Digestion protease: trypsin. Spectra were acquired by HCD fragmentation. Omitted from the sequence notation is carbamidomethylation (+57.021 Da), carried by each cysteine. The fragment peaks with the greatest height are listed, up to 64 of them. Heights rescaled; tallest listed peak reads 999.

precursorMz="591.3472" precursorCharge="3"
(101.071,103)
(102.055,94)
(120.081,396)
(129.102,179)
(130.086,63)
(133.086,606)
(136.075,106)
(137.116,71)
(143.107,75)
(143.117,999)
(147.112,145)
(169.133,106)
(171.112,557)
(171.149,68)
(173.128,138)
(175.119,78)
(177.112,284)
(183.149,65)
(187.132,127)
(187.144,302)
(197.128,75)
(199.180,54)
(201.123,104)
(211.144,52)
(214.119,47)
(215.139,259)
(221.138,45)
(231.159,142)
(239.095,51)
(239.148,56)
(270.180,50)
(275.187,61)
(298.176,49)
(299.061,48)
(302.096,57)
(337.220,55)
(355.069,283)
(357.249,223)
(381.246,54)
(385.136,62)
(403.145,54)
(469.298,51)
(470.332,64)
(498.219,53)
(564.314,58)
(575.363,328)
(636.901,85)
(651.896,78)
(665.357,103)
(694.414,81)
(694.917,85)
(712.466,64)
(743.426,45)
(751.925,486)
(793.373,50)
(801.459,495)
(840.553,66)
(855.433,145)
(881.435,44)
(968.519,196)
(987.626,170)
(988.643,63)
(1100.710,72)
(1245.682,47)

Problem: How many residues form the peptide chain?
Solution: It has 16 residues.

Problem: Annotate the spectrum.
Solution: [(102.055, "imm(E)"), (120.081, "imm(F)"), (129.102, "y1-H2O"), (130.086, "y1-NH3"), (143.117, "a2"), (147.112, "y1"), (171.112, "b2"), (183.149, "internal-LP-CO"), (187.144, "internal-TI-CO"), (197.128, "internal-TI-H2O"), (211.144, "internal-LP"), (215.139, "internal-TI"), (270.180, "b3"), (302.096, "internal-N[Deamidated]DA"), (357.249, "y3"), (403.145, "internal-N[Deamidated]DAT"), (470.332, "y4"), (636.901, "y11^2"), (694.414, "y12^2"), (694.917, "y12^2 isotope"), (712.466, "y6"), (751.925, "y13^2"), (801.459, "y14^2"), (840.553, "y7"), (987.626, "y8"), (1100.710, "y9")]

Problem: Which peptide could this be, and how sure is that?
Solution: AVVN[Deamidated]DATIFKLELPLK (firm, 99%)

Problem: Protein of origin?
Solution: Cullin-5 (CUL5, Q93034), residues 375 to 390.

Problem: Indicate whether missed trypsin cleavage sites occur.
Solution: Cleavage did not occur after K10; the total is 1.

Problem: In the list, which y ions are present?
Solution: y1, y3, y4, y6, y7, y8, y9, y11, y12, y13 and y14.

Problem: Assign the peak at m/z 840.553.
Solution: The peak at m/z 840.553 comes from y7, that is, the last 7 residues (KLELPLK), charge 1+.